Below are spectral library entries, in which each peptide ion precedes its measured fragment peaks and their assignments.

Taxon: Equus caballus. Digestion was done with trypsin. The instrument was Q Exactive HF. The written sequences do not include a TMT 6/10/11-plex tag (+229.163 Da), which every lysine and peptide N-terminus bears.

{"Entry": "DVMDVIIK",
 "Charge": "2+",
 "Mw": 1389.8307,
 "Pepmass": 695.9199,
 "mass": [1235.720, 1233.711, 1232.710, 1195.615, 1161.674, 1081.591, 1080.586, 1046.649, 1033.578, 1015.569, 981.520, 947.578, 924.497, 902.485, 874.494, 816.539, 795.371, 789.401, 769.405, 761.406, 753.435, 714.921, 701.512, 690.333, 689.329, 686.917, 654.365, 623.368, 602.444, 581.368, 575.307, 574.303, 566.825, 548.323, 539.339, 509.271, 493.289, 489.360, 471.313, 444.265, 416.270, 381.213, 376.276, 346.143, 345.197, 312.156, 310.139, 284.161, 273.212, 248.181, 230.170, 215.103, 213.087, 188.159, 186.153, 185.092, 176.160, 175.119, 175.108, 173.150, 136.076, 120.081, 112.076, 110.072],
 "abundance": [17.4, 23.0, 10.6, 4.7, 5.6, 3.9, 3.7, 8.1, 3.6, 15.3, 10.8, 11.7, 4.2, 33.2, 4.0, 11.3, 4.5, 45.5, 3.6, 5.2, 5.5, 3.5, 27.5, 76.1, 4.9, 4.8, 15.4, 4.9, 23.2, 3.9, 12.4, 3.8, 4.3, 4.4, 23.7, 3.8, 8.9, 29.4, 5.6, 25.0, 11.1, 7.0, 78.3, 7.1, 50.1, 5.9, 12.4, 3.5, 7.9, 31.7, 100.0, 3.5, 22.4, 6.9, 5.9, 5.8, 7.4, 9.5, 4.4, 5.3, 6.7, 8.7, 5.9, 14.1],
 "annotation": ["", "", "", "", "", "", "", "y7", "", "b7", "", "y6", "", "b6", "a6", "y5", "", "b5", "", "a5", "", "", "y4", "b4", "", "precursor-H2O 2+", "", "", "y3", "", "b3", "", "", "", "", "", "", "y2", "", "b2", "a2", "", "y1", "int. VMD", "b1", "", "", "", "", "", "tag ion", "int. DV", "", "", "", "", "", "", "", "", "", "", "", ""]}
Certainty: confident

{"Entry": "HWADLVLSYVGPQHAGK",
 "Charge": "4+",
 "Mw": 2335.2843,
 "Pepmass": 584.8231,
 "mass": [951.524, 923.526, 866.506, 852.456, 824.461, 769.452, 752.425, 739.372, 738.369, 693.891, 693.389, 641.393, 636.848, 624.346, 593.332, 557.386, 553.308, 546.382, 511.801, 504.334, 495.287, 491.236, 476.267, 462.267, 456.338, 453.263, 433.756, 433.297, 426.732, 420.198, 416.237, 412.734, 392.204, 376.715, 376.276, 370.190, 369.689, 367.229, 346.176, 343.254, 339.234, 321.200, 312.676, 298.679, 283.140, 277.158, 251.103, 249.098, 248.181, 243.145, 235.144, 230.170, 226.119, 223.108, 213.160, 209.103, 201.123, 185.165, 159.092, 155.081, 136.076, 120.081, 115.087, 110.072],
 "abundance": [11.4, 18.3, 8.8, 28.9, 4.9, 4.4, 4.8, 72.9, 3.6, 5.8, 5.6, 29.7, 17.5, 6.3, 8.0, 3.9, 7.7, 4.1, 18.5, 51.1, 3.2, 5.2, 3.9, 37.8, 3.8, 3.3, 12.7, 43.8, 19.3, 4.2, 3.5, 12.7, 5.0, 4.8, 24.3, 100.0, 4.9, 33.2, 8.0, 4.4, 5.5, 19.3, 9.9, 3.6, 3.9, 11.0, 10.1, 3.3, 14.3, 3.8, 4.8, 25.0, 7.5, 13.5, 3.3, 4.2, 7.6, 6.0, 24.1, 4.2, 37.7, 5.0, 4.0, 26.6],
 "annotation": ["b6", "y7", "y6", "b5", "a5", "y5", "y5-NH3", "b4", "", "y11 2+ isotope", "y11 2+", "y4", "y10 2+", "b3", "y9 2+", "", "b2", "", "y8 2+", "y3", "", "int. PQHAG", "b6 2+", "y7 2+", "", "", "y6 2+", "y2", "b5 2+", "int. GPQH", "", "", "", "y5-NH3 2+", "y1", "b4 2+", "", "b1", "", "", "a1", "y4 2+", "b3 2+", "", "int. GPQ", "b2 2+", "int. SY", "", "", "", "", "tag ion", "int. PQ", "int. SY-CO", "int. LV", "int. HA", "int. LS", "int. LV-CO", "imm. W", "int. GP", "imm. Y", "", "", "imm. H"]}
Certainty: confident

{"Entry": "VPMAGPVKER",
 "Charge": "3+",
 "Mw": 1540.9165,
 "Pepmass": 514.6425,
 "mass": [1227.657, 1225.659, 1213.693, 1116.638, 1056.563, 1055.566, 985.599, 914.562, 897.536, 857.539, 692.901, 692.398, 691.933, 685.390, 671.369, 656.885, 644.392, 628.370, 607.349, 606.845, 601.386, 564.814, 558.823, 557.332, 551.302, 504.334, 493.303, 487.308, 457.785, 450.255, 443.281, 422.259, 386.259, 376.275, 367.229, 343.254, 329.238, 301.244, 300.138, 287.192, 248.181, 230.170, 229.166, 229.100, 213.649, 213.200, 201.106, 188.160, 187.144, 186.153, 176.160, 175.156, 175.119, 173.150, 169.133, 159.133, 158.136, 158.092, 155.082, 153.102, 136.076, 115.087, 112.087, 110.072],
 "abundance": [2.7, 2.6, 3.2, 3.0, 14.6, 9.0, 6.3, 4.5, 2.5, 2.9, 13.6, 7.1, 3.2, 8.7, 2.5, 3.6, 4.4, 3.6, 60.9, 2.9, 6.3, 4.3, 5.5, 8.3, 6.9, 4.6, 3.3, 3.4, 3.4, 4.5, 2.4, 3.1, 2.5, 14.0, 2.9, 3.5, 39.7, 28.0, 3.0, 3.7, 58.4, 100.0, 3.4, 5.9, 2.6, 3.7, 8.4, 7.2, 2.5, 3.1, 9.6, 2.6, 27.6, 3.2, 2.6, 3.6, 3.8, 4.1, 2.7, 5.2, 17.3, 3.5, 4.5, 24.2],
 "annotation": ["", "", "y9", "y8", "", "", "y7", "y6", "y6-NH3", "y5", "", "", "", "b5", "", "", "y3-NH3", "b4", "y9 2+", "", "", "", "y8 2+", "b3", "", "", "y7 2+", "", "y6 2+", "", "", "", "", "", "", "", "b1", "a1", "int. PMA", "", "", "tag ion", "", "", "", "", "", "", "", "", "", "", "y1", "", "", "", "", "y1-NH3", "", "", "", "", "imm. R-NH3", ""]}
Certainty: confident